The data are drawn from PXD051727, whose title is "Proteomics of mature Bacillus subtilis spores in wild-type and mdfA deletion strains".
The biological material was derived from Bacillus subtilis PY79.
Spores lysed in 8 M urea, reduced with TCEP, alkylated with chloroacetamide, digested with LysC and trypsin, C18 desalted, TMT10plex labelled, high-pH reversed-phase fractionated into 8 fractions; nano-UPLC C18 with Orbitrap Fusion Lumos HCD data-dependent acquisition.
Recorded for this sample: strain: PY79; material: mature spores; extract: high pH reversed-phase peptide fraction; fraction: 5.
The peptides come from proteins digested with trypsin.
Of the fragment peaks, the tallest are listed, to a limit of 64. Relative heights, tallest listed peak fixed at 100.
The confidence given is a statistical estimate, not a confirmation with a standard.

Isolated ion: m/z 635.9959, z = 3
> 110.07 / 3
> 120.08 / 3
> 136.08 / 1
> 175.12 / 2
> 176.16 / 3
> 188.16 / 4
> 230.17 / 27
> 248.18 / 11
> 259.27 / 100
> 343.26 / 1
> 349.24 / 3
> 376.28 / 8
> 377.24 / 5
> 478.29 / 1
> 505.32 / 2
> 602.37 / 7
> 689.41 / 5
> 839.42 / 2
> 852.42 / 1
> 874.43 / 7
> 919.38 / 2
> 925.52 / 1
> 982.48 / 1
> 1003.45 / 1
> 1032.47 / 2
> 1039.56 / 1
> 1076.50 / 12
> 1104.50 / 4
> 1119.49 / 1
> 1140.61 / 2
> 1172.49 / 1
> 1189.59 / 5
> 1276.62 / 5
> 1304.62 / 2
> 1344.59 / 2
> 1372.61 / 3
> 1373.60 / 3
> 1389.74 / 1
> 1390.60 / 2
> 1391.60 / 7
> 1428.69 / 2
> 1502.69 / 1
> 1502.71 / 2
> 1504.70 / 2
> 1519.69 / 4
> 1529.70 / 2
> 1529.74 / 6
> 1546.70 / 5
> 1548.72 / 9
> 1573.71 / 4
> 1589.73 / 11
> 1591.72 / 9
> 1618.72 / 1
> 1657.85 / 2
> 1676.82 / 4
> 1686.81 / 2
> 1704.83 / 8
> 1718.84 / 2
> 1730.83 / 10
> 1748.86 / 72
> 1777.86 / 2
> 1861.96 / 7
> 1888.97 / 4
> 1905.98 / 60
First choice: unidentified